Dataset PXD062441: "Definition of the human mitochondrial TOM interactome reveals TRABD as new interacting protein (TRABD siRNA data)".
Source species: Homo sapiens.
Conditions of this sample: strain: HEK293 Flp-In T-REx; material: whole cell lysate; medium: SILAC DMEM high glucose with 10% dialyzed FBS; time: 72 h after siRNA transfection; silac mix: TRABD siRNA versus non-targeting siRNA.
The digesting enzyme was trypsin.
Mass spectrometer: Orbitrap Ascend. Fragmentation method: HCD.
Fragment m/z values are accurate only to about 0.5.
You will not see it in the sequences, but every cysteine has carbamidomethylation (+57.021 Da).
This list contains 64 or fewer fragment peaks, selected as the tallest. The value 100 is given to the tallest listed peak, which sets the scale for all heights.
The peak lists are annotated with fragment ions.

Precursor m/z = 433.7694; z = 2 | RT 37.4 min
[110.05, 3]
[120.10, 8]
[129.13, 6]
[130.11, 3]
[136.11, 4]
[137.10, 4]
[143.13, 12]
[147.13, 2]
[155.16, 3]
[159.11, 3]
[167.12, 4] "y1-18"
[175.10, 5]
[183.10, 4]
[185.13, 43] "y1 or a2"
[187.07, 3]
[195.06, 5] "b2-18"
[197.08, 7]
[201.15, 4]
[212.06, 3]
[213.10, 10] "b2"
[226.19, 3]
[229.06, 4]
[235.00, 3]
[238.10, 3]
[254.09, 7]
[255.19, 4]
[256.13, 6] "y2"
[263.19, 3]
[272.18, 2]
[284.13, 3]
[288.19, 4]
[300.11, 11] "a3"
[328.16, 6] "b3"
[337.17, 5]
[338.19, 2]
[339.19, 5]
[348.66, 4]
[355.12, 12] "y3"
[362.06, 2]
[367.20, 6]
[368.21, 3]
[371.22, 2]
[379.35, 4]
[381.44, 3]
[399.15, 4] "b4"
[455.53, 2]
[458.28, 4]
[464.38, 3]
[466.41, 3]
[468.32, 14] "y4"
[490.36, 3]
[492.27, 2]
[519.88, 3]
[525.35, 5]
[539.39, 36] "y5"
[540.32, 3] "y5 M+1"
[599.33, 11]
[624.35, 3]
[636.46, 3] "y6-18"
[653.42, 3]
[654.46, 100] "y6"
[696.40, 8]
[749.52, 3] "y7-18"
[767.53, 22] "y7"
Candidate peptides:
#1 VLDALVAR(+10) [firm, 99%]
Elemental formula: C32[13C]6H69N7[15N]4O11; Precursor mass error: -2.1 ppm; Backbone bonds with an ion: 6 of 7; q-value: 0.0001; Organism: Homo sapiens; Observed mass: 865.524 Da; Order taken from the database: A7-R8